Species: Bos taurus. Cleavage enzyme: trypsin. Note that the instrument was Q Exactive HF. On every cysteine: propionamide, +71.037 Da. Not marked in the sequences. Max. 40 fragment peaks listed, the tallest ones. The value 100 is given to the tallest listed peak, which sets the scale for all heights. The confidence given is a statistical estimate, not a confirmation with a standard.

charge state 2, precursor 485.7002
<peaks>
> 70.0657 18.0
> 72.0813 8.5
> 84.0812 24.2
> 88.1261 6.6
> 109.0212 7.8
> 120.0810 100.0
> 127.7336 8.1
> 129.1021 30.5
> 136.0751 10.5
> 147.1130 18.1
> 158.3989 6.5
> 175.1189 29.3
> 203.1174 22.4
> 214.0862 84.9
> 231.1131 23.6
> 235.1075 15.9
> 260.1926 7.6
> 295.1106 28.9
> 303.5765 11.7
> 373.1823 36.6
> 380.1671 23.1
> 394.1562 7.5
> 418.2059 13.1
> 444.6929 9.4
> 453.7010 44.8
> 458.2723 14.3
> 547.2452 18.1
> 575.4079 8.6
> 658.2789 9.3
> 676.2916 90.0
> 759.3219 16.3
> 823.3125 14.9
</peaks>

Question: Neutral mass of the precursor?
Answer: Take the m/z, subtract 1.00728, multiply what remains by 2, and you get 969.386 Da.

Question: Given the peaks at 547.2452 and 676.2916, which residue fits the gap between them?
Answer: Gap of 129.0464 observed, consistent with residue mass 129.0426 for glutamate (E).

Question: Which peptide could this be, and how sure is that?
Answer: FM(+15.99)EENER
Confidence: 99%

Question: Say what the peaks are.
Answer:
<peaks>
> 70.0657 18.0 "?"
> 72.0813 8.5 "?"
> 84.0812 24.2 "?"
> 88.1261 6.6 "?"
> 109.0212 7.8 "?"
> 120.0810 100.0 "immonium F"
> 127.7336 8.1 "?"
> 129.1021 30.5 "?"
> 136.0751 10.5 "?"
> 147.1130 18.1 "?"
> 158.3989 6.5 "?"
> 175.1189 29.3 "y1"
> 203.1174 22.4 "?"
> 214.0862 84.9 "?"
> 231.1131 23.6 "b2-CH4SO"
> 235.1075 15.9 "?"
> 260.1926 7.6 "?"
> 295.1106 28.9 "b2"
> 303.5765 11.7 "?"
> 373.1823 36.6 "?"
> 380.1671 23.1 "?"
> 394.1562 7.5 "?"
> 418.2059 13.1 "y3"
> 444.6929 9.4 "?"
> 453.7010 44.8 "precursor-CH4SO++"
> 458.2723 14.3 "?"
> 547.2452 18.1 "y4"
> 575.4079 8.6 "?"
> 658.2789 9.3 "y5-H2O"
> 676.2916 90.0 "y5"
> 759.3219 16.3 "y6-CH4SO"
> 823.3125 14.9 "y6"
</peaks>

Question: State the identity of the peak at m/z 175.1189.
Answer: Assignment for m/z 175.1189: y1, i.e. the last residue (R), charge 1+.